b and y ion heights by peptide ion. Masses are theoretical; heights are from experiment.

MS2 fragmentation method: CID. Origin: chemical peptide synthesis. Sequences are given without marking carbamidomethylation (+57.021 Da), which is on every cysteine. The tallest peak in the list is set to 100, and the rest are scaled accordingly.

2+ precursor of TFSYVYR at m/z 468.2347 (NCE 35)
    175.119[1] [y1]
    249.123[33] [b2]
    336.155[4] [b3]
    338.182[4] [y2]
    344.177[1] [y5^2]
    417.711[1] [y6^2]
    437.251[7] [y3]
    499.219[1] [b4]
    598.287[1] [b5]
    600.314[9] [y4]
    687.346[100] [y5]
    761.350[1] [b6]
    834.414[1] [y6]

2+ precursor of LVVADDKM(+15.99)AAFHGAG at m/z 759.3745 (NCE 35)
    213.160[2] [b2]
    312.228[9] [b3]
    341.157[24] [y4]
    371.211[1] [b7^2]
    383.265[7] [b4]
    389.171[1] [y8^2]
    444.728[1] [b8^2]
    453.219[7] [y9^2]
    480.247[2] [b9^2]
    488.225[17] [y5]
    498.292[10] [b5]
    510.732[8] [y10^2]
    559.262[14] [y6]
    568.245[6] [y11^2]
    589.300[1] [b11^2]
    603.764[26] [y12^2]
    613.319[30] [b6]
    630.299[13] [y7]
    653.298[100] [y13^2]
    657.829[62] [b12^2]
    686.340[45] [b13^2]
    702.832[9] [y14^2]
    721.858[65] [b14^2]
    741.414[27] [b7]
    777.335[13] [y8]
    888.450[8] [b8]
    905.430[25] [y9]
    959.487[9] [b9]
    1020.457[25] [y10]
    1030.524[22] [b10]
    1135.484[27] [y11]
    1177.592[42] [b11]
    1206.521[26] [y12]
    1305.589[14] [y13]
    1314.651[1] [b12]

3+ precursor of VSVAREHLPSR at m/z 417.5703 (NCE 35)
    175.119[3] [y1]
    180.106[2] [y3^2]
    187.108[10] [b2]
    236.648[4] [y4^2]
    257.161[1] [b5^2]
    262.151[2] [y2]
    286.176[1] [b3]
    305.177[2] [y5^2]
    321.682[1] [b6^2]
    357.213[1] [b4]
    359.204[75] [y3]
    390.212[30] [b7^2]
    446.754[58] [b8^2]
    447.749[7] [y7^2]
    472.288[13] [y4]
    483.267[29] [y8^2]
    495.280[1] [b9^2]
    513.314[2] [b5]
    532.802[94] [y9^2]
    538.796[1] [b10^2]
    576.318[100] [y10^2]
    609.347[1] [y5]
    642.357[1] [b6]
    738.389[1] [y6]
    779.416[9] [b7]
    892.500[1] [b8]
    894.490[1] [y7]

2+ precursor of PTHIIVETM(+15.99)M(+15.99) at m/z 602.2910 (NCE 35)
    199.108[1] [b2]
    313.089[9] [y2]
    336.167[4] [b3]
    414.136[27] [y3]
    446.250[1] [b8^2]
    449.251[13] [b4]
    503.241[1] [y8^2]
    519.768[3] [b9^2]
    543.179[55] [y4]
    562.335[43] [b5]
    642.247[36] [y5]
    661.403[100] [b6]
    755.331[9] [y6]
    790.446[32] [b7]
    868.415[2] [y7]
    891.493[10] [b8]
    1005.474[1] [y8]
    1038.529[12] [b9]

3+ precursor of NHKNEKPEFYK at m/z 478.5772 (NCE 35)
    147.113[5] [y1]
    229.126[3] [y3^2]
    252.109[24] [b2]
    293.647[1] [y4^2]
    310.176[5] [y2]
    312.148[2] [b5^2]
    342.174[38] [y5^2]
    376.196[37] [b6^2]
    380.204[4] [b3]
    406.221[13] [y6^2]
    457.245[19] [y3]
    489.244[4] [b8^2]
    494.247[3] [b4]
    527.764[36] [y8^2]
    562.778[6] [b9^2]
    586.287[26] [y4]
    591.811[51] [y9^2]
    623.290[12] [b5]
    644.309[44] [b10^2]
    660.341[13] [y10^2]
    683.340[100] [y5]
    751.385[6] [b6]
    811.435[3] [y6]
    940.477[1] [y7]
    977.480[1] [b8]
    1054.520[3] [y8]
    1124.548[1] [b9]